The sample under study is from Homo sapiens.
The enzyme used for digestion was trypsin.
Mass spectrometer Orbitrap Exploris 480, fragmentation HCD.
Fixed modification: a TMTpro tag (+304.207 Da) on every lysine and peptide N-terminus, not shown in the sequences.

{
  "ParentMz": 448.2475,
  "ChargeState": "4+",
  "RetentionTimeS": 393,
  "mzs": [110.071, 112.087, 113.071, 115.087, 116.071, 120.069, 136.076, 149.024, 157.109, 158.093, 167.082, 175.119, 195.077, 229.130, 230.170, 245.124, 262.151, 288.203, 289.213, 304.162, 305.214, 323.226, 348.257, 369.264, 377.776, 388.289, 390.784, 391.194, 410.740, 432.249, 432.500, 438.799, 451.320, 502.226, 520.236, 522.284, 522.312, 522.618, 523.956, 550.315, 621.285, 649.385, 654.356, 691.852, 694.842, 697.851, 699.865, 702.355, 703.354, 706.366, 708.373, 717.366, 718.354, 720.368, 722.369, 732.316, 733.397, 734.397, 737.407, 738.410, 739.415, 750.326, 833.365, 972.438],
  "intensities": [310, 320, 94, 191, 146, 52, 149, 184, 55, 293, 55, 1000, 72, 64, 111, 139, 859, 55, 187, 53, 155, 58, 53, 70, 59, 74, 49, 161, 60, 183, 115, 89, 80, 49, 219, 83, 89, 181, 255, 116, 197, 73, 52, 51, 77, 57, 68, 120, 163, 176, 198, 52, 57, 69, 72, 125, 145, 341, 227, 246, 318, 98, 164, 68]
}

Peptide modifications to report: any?
Yes, record oxidation on M3.

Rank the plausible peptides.
KRM[+15.9949]ETEESR
Certainty: firm, 99%

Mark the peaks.
112.087 is immonium R-NH3 | 157.109 is y1-H2O+ | 158.093 is y1-NH3+ | 175.119 is y1+ | 245.124 is y2-NH3+ | 262.151 is y2+ | 305.214 is intact tag | 369.264 is b1++ | 391.194 is y3+ | 432.249 is p-CH4SO++++ | 432.500 is p-CH4SO++++ isotope | 438.799 is b2-NH3++ | 502.226 is y4-H2O+ | 520.236 is y4+ | 621.285 is y5+ | 732.316 is y6-H2O+ | 750.326 is y6+ | 833.365 is y7-CH4SO+